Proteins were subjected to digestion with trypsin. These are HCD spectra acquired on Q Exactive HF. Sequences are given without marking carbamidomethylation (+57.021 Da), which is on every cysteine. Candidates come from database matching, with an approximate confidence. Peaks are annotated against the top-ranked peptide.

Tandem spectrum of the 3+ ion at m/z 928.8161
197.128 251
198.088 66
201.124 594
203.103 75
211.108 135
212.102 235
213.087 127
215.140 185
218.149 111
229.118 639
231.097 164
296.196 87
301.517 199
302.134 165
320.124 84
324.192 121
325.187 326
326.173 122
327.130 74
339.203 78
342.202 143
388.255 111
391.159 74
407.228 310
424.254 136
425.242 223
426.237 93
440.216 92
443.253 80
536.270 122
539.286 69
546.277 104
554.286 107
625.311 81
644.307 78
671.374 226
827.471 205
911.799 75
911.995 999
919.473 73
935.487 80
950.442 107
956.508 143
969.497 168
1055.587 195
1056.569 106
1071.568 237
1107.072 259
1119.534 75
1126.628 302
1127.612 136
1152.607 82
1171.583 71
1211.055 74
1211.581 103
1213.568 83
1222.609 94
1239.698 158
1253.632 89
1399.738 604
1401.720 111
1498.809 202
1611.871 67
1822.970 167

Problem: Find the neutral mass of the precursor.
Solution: The value is 2783.426 Da, the product of (m/z − 1.00728) and 3.

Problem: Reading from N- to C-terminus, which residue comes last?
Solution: Lysine, i.e. K.

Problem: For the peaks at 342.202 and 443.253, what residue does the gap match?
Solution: The two peaks differ by 101.051; this matches threonine (T), residue mass 101.048.

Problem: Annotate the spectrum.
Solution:
218.149: y2
388.255: y4
671.374: y7
827.471: y8
956.508: y9
1055.587: y10
1126.628: y11
1239.698: y12
1399.738: y13
1498.809: y14
1611.871: y15
1822.970: y17
911.995: y17++
969.497: y18++
1071.568: y20++
1107.072: y21++
1171.583: y22++
229.118: b2
342.202: b3
443.253: b4
211.108: b2-H2O
324.192: b3-H2O
425.242: b4-H2O
554.286: b5-H2O
625.311: b6-H2O
201.124: a2
197.128: internal-LT-H2O
203.103: internal-TE-CO
212.102: internal-PN
213.087: internal-DP
215.140: internal-LT
231.097: internal-TE
302.134: internal-TEA
320.124: internal-GFD
325.187: internal-PNL
327.130: internal-DPN
391.159: internal-AGFD
424.254: internal-PNLV
440.216: internal-DPNL

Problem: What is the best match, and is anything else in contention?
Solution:
* EVLTEAGFDPNLVCLAVERPGEGIAK - 0.99

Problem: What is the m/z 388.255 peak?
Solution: It is y4 at m/z 388.255: the last 4 residues (GIAK), charge 1+.

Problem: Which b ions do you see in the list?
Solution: b2, b3 and b4.

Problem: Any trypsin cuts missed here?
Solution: None were missed.

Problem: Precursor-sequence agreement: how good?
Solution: Compared with the calculated m/z (928.8127), the error amounts to +3.6 ppm.